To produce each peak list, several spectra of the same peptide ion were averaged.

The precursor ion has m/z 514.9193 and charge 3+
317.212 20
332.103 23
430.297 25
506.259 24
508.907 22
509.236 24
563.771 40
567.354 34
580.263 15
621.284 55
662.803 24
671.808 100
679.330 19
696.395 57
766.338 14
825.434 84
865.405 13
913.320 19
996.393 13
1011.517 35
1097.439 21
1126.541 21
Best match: SLTN(+0.98)DWEEHLAVK [99%]
Mods: deamidation on N4
Formula: C68H103N17O24
Bonds covered: 9 of 12
Peak identities: 317.212 y3, 332.103 internal-TN(+0.98)D, 430.297 y4, 506.259 y8++, 508.907 precursor-H2O+++, 509.236 precursor-NH3+++, 563.771 y9++, 567.354 y5, 621.284 y10++, 662.803 y11-H2O++, 671.808 y11++, 696.395 y6, 825.434 y7, 1011.517 y8, 1126.541 y9

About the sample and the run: Sample origin: Zea mays. Frag. method: CID.